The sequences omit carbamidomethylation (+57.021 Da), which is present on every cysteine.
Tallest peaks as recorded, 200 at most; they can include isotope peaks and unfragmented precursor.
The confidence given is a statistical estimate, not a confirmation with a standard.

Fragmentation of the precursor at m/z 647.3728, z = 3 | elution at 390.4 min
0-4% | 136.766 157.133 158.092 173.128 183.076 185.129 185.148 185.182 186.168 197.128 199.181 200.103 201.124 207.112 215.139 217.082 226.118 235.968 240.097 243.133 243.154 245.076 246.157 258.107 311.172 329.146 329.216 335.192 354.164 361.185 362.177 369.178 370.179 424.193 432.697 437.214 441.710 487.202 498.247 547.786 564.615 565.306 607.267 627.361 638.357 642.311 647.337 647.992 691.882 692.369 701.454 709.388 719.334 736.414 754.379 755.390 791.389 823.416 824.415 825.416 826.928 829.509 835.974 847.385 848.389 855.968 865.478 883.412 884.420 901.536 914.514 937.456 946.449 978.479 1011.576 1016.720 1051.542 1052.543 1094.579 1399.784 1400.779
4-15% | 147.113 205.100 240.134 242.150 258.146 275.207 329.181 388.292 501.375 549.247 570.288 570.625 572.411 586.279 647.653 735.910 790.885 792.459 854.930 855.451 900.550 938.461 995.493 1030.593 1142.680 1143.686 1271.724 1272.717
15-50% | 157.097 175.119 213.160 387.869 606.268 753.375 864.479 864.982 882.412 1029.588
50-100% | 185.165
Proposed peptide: LVGSLAQEIEAQEAILKK (prob. 99%)
Modifications: none; Monoisotopic mass: 1939.0990 Da; Precursor error: -1.2 ppm; Protein: FERM domain-containing protein (TRIADDRAFT_19795, B3RHY4); Location: 2401-2418; Stretches of unproven order: L1-V2
Assigned peaks: y1 = 147.11; y2 = 275.21; y3 = 388.29; y4 = 501.38; y5 = 572.41; y6 = 701.45; y7 = 829.51; y8 = 900.55; y9 = 1029.59; y10 = 1142.68; y11 = 1271.72; y12 = 1399.78; y13++ = 735.91; y14++ = 792.46; y15++ = 835.97; y16++ = 864.48; b2 = 213.16; y9-H2O = 1011.58; y11-H2O++ = 627.36; y12-NH3++ = 691.88; y16-NH3++ = 855.97; b11-NH3 = 1094.58; a2 = 185.17; int(VG) = 157.10; int(LA-CO) = 157.13; int(SL-CO) = 173.13; int(LA) = 185.13; int(AQ) = 200.10; int(SL) = 201.12; int(EI-CO) = 215.14; int(QE-H2O) = 240.10; int(GSL-H2O) = 240.13; int(EI) = 243.13; int(QE) = 258.11; int(GSL) = 258.15; int(AQE) = 329.15; int(GSLA) = 329.18; a2 13C = 186.17; y13++ 13C = 736.41; y16++ 13C = 864.98; y16++ 13C2 = 865.48; y9 13C = 1030.59; y10 13C = 1143.69; y11 13C = 1272.72; y12 13C = 1400.78
Apparently also in the isolation window: TMKDELEVIEGMKFDR [z=3] - y1 = 175.12; y3 = 437.21; y4 = 565.31; y6 = 753.38; b7 = 847.39; y7 = 882.41; b8 = 946.45; y8 = 995.49

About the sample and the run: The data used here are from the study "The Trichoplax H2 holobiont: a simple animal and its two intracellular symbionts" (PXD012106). The biological material was derived from Trichoplax sp. H2. Sample details: material: whole animals. Proteolytic enzyme: trypsin. Instrument: Q Exactive (fragmentation by HCD).